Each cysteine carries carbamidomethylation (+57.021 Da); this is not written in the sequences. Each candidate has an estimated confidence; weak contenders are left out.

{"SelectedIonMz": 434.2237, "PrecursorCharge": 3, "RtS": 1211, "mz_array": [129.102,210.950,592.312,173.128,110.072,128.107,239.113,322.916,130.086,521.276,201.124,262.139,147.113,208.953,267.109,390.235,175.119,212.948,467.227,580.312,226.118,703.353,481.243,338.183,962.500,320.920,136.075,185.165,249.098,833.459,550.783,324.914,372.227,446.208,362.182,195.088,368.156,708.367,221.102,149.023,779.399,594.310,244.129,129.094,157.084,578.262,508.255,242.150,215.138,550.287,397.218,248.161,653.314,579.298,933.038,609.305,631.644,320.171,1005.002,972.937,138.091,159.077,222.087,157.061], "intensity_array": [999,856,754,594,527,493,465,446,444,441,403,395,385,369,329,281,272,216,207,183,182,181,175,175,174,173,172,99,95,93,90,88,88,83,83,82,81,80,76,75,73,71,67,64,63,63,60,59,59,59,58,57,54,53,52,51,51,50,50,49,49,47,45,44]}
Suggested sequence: VTHELQAMKDK picked at isotope +1
Posterior probability: 85%
Formula: C55H94N16O18S
Calculated mass: 1298.6653 Da
Explained intensity: 63%
Cleavages seen: 9 of 10
Protein match: 26S proteasome regulatory subunit 6A (PSMC3, P17980)
Observed mass: 1299.649 Da (M+1 peak)
Residues the ladder does not order: V1-T2
Interpreted peaks: imm(H) 110.072, y1-H2O 129.102, y1-NH3 130.086, y1 147.113, a2 173.128, b2 201.124, internal TH-H2O 221.102, internal TH 239.113, internal LQ 242.150, y2-H2O 244.129, internal HE-H2O 249.098, y2 262.139, internal HE 267.109, b3-H2O 320.171, b3 338.183, internal THE 368.156, y3-H2O 372.227, y3 390.235, internal AMKD 446.208, b4 467.227, internal THEL 481.243, internal HELQ 508.255, y4 521.276, y9 2+ 550.287, b5 580.312, y5 592.312, y6-NH3 703.353, b6 708.367, b7 779.399, y7 833.459, y8 962.500

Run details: The specimen is from Homo sapiens. Protease for the digest: trypsin. Acquired with HCD fragmentation.